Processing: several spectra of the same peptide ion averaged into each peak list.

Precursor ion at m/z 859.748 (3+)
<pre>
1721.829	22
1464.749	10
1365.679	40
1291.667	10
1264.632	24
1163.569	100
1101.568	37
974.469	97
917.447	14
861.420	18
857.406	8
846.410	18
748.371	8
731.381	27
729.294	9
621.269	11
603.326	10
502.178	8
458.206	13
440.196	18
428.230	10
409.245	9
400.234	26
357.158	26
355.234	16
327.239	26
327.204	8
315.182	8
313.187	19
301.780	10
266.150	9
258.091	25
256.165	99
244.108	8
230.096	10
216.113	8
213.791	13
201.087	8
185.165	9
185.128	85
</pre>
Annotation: 409.245 -> y3+, 603.326 -> y5+, 731.381 -> y7+, 846.410 -> y8+, 917.447 -> y9+, 974.469 -> y10+, 1101.568 -> y11+, 1264.632 -> y12+, 1365.679 -> y13+, 1464.749 -> y14+, 1721.829 -> y16+, 861.420 -> y16++, 185.128 -> b2+, 256.165 -> b3+, 355.234 -> b4+, 327.239 -> a4+, 201.087 -> int(AE), 230.096 -> int(PC[Carbamidomethyl]-CO), 258.091 -> int(PC[Carbamidomethyl]), 313.187 -> int(AAVA), 357.158 -> int(PC[Carbamidomethyl]V), 458.206 -> int(PC[Carbamidomethyl]VT), 621.269 -> int(PC[Carbamidomethyl]VTY), 748.371 -> int(PC[Carbamidomethyl]VTYI[Methyl])
Best hit: IAAVAEDGEPC[Carbamidomethyl]VTYI[Methyl]GADGAGHYVK 99%
Molecular formula: C113H173N29O38S | Cleavages seen: 14 of 24 | Taxon: Escherichia coli | Residues the ladder does not order: I1-A2, A5-E9, P10-C11, G19-A20, G21-H22, Y23-K25

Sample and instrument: organism=Escherichia coli. Fragmentation was carried out by HCD.